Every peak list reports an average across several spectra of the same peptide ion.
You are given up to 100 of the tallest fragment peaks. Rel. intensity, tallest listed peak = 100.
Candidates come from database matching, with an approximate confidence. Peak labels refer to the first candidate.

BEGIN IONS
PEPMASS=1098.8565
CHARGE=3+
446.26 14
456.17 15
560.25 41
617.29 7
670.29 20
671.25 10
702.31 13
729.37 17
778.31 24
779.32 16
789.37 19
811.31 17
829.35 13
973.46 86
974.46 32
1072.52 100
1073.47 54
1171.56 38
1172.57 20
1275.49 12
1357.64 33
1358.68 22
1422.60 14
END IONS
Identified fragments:
m/z 446.26: y4
m/z 560.25: y5
m/z 729.37: b7
m/z 811.31: b8-NH3
m/z 973.46: y9
m/z 974.46: y9 isotope
m/z 1072.52: y10
m/z 1073.47: y10 isotope
m/z 1171.56: y11
m/z 1172.57: y11 isotope
m/z 1275.49: b12
m/z 1357.64: y13
m/z 1358.68: y13 isotope
m/z 1422.60: b13
Top hit: ASPETENVFNDAFWESLDAVVNALDNVTAR
How sure: 0.90
PTMs: none | Chemical formula: C144H216N38O51 | Matched intensity: 79% | Cleavages seen: 9 of 29

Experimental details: Material from Zea mays was analysed. Note that fragmentation was by HCD. Fragment m/z values are accurate only to about 0.5.